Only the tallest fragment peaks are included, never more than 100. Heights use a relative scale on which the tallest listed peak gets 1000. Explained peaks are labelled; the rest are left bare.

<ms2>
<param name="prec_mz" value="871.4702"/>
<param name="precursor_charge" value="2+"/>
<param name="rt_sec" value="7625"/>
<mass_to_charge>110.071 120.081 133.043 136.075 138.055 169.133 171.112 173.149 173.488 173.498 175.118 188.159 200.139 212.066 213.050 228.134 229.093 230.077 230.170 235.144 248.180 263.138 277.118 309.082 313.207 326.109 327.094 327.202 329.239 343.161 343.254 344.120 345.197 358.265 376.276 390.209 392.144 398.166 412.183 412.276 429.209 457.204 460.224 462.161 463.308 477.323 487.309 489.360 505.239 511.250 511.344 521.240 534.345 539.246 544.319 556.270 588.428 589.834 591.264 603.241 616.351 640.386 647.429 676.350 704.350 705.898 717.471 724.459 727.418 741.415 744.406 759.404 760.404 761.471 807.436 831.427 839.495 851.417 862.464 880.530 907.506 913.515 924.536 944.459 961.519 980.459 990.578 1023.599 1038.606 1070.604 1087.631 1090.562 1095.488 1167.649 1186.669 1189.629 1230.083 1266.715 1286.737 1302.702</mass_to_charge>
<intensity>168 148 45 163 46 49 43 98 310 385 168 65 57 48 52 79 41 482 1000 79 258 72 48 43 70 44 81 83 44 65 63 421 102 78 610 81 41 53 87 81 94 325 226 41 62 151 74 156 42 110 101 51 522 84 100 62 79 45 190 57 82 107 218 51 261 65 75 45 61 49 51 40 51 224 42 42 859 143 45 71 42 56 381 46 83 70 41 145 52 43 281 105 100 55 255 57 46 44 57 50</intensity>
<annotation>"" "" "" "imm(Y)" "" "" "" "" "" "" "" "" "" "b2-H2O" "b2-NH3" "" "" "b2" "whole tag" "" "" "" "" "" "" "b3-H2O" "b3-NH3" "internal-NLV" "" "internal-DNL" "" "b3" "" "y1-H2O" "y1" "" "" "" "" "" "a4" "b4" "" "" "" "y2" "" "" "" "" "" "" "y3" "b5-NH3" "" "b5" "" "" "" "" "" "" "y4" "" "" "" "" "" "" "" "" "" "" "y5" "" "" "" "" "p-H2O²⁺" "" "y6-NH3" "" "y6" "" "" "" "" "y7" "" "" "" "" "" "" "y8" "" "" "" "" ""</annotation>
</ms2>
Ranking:
* NDNLVYVYNLGTK[+229.1629], 0.99
PTMs: a TMT 6/10/11-plex tag on K13; Theoretical neutral mass: 1740.9249 Da; Explained intensity: 43%; Neutral mass: 1740.926 Da

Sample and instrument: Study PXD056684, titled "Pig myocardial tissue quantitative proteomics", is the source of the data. The material is from Sus scrofa domesticus. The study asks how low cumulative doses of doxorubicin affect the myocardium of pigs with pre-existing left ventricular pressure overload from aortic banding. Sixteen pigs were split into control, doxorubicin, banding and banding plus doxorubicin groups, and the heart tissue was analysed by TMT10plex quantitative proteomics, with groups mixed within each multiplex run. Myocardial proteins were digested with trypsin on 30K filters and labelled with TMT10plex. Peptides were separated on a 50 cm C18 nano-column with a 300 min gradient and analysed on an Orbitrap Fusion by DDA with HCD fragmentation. Sample details: strain: Large White; material: myocardial tissue. Proteins were proteolysed with trypsin. Acquisition: HCD on Orbitrap Fusion.